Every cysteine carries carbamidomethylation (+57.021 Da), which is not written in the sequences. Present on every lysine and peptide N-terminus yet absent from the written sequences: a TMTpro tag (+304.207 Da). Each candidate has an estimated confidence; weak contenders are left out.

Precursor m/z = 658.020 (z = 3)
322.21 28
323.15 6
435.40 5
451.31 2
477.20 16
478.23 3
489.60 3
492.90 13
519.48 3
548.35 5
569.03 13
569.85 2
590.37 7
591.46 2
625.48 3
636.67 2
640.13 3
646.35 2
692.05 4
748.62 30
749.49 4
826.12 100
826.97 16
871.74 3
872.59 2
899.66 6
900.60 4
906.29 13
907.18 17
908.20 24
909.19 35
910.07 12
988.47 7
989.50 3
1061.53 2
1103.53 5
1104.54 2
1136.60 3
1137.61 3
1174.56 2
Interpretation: GDIPWDDKDFR (high, 99%)
Modified residues: only the fixed ones
Elemental formula: C77[13C]14H136N18[15N]4O26
Theoretical neutral mass: 1971.0347 Da
Explained intensity: 56%
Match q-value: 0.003
From protein: Mitochondrial inner membrane m-AAA protease component AFG3L2 (AFG3L2, Q9Y4W6)
Protein positions: 134-144
Species: Homo sapiens
Observed mass: 1971.038 Da
Matched peaks: 826.12 (b9²⁺), 748.62 (y9²⁺), 322.21 (y2), 477.20 (b2), 492.90 (y5²⁺), 590.37 (b3), 988.47 (b6), 899.66 (b10²⁺), 435.40 (y4²⁺), 1103.53 (b7), 692.05 (y8²⁺), 989.50 (b6+i), 478.23 (b2+i), 591.46 (b3+i), 1104.54 (b7+i)

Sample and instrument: Source organism: Homo sapiens. Experimental condition: material: retina (macular punch inferior to fovea); mixed in multiplex: post-mortem interval 12 h and 18 h, 7 donors; fraction: high pH fraction 23% acetonitrile. Protein cleavage by trypsin. Mass spectrometer: Orbitrap Eclipse. Fragmentation method: CID. Fragment m/z values are accurate only to about 0.5.